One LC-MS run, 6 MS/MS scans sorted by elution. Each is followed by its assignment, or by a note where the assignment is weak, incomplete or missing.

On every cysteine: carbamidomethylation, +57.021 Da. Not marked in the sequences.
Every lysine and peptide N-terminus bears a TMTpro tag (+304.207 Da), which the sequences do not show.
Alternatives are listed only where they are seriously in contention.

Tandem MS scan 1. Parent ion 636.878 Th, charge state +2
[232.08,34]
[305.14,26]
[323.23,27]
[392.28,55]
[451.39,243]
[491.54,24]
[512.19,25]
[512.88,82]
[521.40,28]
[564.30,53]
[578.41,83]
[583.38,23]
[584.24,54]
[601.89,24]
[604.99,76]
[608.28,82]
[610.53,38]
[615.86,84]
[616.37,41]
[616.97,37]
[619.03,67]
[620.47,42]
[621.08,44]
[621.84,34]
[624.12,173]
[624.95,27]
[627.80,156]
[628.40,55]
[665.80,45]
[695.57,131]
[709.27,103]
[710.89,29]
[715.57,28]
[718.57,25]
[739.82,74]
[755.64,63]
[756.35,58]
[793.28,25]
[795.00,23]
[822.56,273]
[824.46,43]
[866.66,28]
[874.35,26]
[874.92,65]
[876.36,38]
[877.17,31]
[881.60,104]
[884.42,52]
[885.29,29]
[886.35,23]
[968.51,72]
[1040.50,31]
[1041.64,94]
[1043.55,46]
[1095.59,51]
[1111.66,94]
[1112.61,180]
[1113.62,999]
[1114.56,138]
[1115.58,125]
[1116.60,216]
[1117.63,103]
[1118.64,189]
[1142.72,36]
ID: SGDTLLLLH, 0.50
Fragment matches: {"y5": 608.28, "y6": 709.27, "y7": 824.46, "y8": 881.60, "b1": 392.28, "b3": 564.30, "prec-H2O++": 627.80}

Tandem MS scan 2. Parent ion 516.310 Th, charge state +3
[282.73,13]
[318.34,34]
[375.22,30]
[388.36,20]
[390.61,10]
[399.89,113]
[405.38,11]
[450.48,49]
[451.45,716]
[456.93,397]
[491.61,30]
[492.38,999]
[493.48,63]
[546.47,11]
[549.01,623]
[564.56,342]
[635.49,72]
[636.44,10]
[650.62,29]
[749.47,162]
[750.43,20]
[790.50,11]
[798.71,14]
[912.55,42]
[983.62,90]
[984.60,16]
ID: MDVVYALK, 0.99
Share of listed intensity explained: 94%
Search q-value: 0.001
Fragment matches: {"y1": 451.45, "y2": 564.56, "y3": 635.49, "y3++": 318.34, "y4": 798.71, "y4++": 399.89, "b3": 650.62, "b4": 749.47, "b4++": 375.22, "b5": 912.55, "b5++": 456.93, "b6": 983.62, "b6++": 492.38, "b7++": 549.01, "y3 isotope": 636.44, "b4 isotope": 750.43, "b6 isotope": 984.60}

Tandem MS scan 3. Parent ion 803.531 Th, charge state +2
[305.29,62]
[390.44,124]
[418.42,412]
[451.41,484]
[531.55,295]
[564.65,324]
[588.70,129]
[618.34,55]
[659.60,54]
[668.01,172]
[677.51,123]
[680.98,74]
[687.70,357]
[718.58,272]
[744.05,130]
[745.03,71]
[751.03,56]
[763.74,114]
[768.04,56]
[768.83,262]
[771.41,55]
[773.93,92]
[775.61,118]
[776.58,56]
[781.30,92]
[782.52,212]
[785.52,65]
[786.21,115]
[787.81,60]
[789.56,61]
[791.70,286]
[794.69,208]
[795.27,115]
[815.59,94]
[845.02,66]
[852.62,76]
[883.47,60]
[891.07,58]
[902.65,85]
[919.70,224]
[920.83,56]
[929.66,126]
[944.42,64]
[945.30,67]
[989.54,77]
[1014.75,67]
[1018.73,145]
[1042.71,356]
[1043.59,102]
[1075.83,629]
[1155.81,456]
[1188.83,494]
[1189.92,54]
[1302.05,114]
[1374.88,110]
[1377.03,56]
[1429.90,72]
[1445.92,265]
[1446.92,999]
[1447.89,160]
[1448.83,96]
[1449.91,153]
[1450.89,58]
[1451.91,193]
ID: LIGVQNLLK, 0.99
Share of listed intensity explained: 52%
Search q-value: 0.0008
Fragment matches: {"y1": 451.41, "y2": 564.65, "y3": 677.51, "y4": 791.70, "y5": 919.70, "y6": 1018.73, "y7": 1075.83, "y8": 1188.83, "b1": 418.42, "b2": 531.55, "b3": 588.70, "b4": 687.70, "b5": 815.59, "b6": 929.66, "b7": 1042.71, "b8": 1155.81, "y5-NH3": 902.65, "a1": 390.44, "a7": 1014.75, "prec-H2O++": 794.69, "y5 isotope": 920.83, "b7 isotope": 1043.59, "y8 isotope": 1189.92}

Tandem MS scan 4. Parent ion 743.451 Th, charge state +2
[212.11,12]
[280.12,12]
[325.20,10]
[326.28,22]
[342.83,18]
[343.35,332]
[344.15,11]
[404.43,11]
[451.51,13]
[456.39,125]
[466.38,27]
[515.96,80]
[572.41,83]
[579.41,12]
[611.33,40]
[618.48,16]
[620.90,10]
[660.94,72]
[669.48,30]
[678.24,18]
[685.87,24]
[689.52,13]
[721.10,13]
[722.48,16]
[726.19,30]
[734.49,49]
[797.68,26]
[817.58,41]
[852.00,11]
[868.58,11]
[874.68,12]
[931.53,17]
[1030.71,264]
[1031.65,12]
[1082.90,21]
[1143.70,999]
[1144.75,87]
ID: VTIAQGGVLPNI, 0.99
Share of listed intensity explained: 77%
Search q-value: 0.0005
Fragment matches: {"y3": 343.35, "y4": 456.39, "y7": 669.48, "y8": 797.68, "y11": 1082.90, "b5": 817.58, "b8": 1030.71, "b9": 1143.70, "y3-NH3": 326.28, "prec-H2O++": 734.49, "b8 isotope": 1031.65, "b9 isotope": 1144.75}

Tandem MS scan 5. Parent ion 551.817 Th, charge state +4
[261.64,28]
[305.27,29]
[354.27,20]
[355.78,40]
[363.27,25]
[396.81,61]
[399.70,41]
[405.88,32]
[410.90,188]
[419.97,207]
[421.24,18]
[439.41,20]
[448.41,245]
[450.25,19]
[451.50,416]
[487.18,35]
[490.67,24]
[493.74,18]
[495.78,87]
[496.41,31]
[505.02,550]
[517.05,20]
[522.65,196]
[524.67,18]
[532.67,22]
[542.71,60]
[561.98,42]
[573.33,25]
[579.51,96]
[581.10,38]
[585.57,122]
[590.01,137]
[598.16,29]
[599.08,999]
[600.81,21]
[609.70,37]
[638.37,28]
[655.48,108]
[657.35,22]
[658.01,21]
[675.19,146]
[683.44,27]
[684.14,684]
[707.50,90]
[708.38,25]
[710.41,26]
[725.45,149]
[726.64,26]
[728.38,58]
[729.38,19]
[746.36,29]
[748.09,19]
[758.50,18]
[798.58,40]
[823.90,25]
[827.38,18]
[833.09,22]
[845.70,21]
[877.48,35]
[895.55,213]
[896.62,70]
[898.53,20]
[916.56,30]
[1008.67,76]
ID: FADSLGIPFLETSAK, 0.99
Share of listed intensity explained: 72%
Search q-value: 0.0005
Fragment matches: {"y1": 451.50, "y3++": 305.27, "y4++": 355.78, "y8++": 599.08, "y9++": 655.48, "y10++": 684.14, "b3": 638.37, "b4": 725.45, "b5++": 419.97, "b6": 895.55, "b6++": 448.41, "b7": 1008.67, "b7++": 505.02, "b12++": 798.58, "y8-H2O++": 590.01, "b4-H2O": 707.50, "b7-H2O++": 495.78, "y10-H2O++ or b10-NH3++": 675.19, "b4-H2O isotope": 708.38, "b4 isotope": 726.64, "b6 isotope": 896.62}

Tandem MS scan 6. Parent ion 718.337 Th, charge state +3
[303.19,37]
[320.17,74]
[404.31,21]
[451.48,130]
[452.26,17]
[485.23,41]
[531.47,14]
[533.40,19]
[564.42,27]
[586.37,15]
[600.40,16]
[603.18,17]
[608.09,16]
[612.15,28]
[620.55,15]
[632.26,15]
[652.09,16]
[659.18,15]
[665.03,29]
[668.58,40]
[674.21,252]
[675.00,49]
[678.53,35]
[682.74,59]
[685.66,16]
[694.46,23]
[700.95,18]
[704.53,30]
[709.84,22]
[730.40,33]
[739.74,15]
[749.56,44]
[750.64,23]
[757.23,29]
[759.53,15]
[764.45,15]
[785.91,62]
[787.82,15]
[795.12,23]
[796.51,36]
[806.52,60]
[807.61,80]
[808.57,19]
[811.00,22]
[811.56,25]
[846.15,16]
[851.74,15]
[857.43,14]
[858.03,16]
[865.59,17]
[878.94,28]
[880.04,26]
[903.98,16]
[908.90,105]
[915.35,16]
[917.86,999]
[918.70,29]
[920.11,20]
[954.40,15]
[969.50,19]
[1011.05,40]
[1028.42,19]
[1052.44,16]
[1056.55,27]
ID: LLFAGYDDFNCNVWD, 0.90
Share of listed intensity explained: 56%
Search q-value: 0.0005
Fragment matches: {"y2": 320.17, "y6": 807.61, "b3": 678.53, "b4": 749.56, "b5": 806.52, "b9++": 674.21, "b11++": 811.00, "b13++": 917.86, "b13-H2O++ or b13-NH3++": 908.90, "b4 isotope": 750.64, "y6 isotope": 808.57}

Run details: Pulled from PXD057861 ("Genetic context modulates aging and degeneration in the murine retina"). In terms of species, the sample is from Mus musculus. Recorded for this sample: material: retina; mixed conditions: nine mouse strains at 4, 12 and 18 months, both sexes, plus pooled carrier channel. Proteins were subjected to digestion with trypsin. The instrument in this experiment was Orbitrap Eclipse; ions were fragmented by CID. Expect fragment mass errors of up to 0.5 m/z.